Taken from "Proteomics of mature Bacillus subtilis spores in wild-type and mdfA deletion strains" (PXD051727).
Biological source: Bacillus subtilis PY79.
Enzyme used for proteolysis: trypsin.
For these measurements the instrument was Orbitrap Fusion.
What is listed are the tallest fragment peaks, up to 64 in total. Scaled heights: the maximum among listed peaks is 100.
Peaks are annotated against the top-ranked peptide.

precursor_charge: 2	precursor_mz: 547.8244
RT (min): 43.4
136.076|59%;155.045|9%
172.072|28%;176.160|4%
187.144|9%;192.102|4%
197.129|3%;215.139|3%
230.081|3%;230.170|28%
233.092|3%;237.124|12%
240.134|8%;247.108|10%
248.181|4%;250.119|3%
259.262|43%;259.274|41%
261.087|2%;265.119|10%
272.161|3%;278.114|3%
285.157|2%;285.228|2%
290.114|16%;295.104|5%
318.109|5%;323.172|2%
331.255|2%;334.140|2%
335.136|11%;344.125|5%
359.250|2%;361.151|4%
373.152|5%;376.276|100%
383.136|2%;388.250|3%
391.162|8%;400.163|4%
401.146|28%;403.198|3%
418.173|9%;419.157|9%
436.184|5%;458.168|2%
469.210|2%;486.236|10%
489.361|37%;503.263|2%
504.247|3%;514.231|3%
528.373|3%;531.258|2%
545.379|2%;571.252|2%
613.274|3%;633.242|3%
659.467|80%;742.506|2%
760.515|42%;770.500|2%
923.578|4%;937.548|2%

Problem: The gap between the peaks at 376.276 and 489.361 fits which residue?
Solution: Gap: 113.085 | Match: leucine or isoleucine (L/I) | Residue mass: 113.084

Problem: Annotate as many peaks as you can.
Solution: y1+ 376.28, y2+ 489.36, y4+ 659.47, y5+ 760.52, y6+ 923.58, b2+ 172.07, b3+ 335.14, b4+ 436.18, y1-NH3+ 359.25, y3-H2O+ 528.37, y5-H2O+ 742.51, b2-NH3+ 155.05, b3-NH3+ 318.11, b4-H2O+ 418.17, b4-NH3+ 419.16, b5-H2O+ 531.26, internal TL-CO 187.14, internal TL-H2O 197.13, internal TL 215.14, internal YT-CO 237.12, internal YT-H2O 247.11, internal NY-CO 250.12, internal YT 265.12, internal TLG 272.16, internal NY 278.11, imm Y 136.08, whole tag 230.17

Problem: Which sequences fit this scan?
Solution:
- GNYTLGIK[TMT6plex] | firm

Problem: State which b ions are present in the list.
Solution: b2, b3 and b4.

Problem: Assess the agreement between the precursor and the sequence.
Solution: The error is +0.7 ppm, given a calculated m/z of 547.8240.

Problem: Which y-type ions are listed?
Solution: y1, y2, y4, y5 and y6.

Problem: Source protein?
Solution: Large ribosomal subunit protein uL5 (rplE, P12877), residues 126 to 133.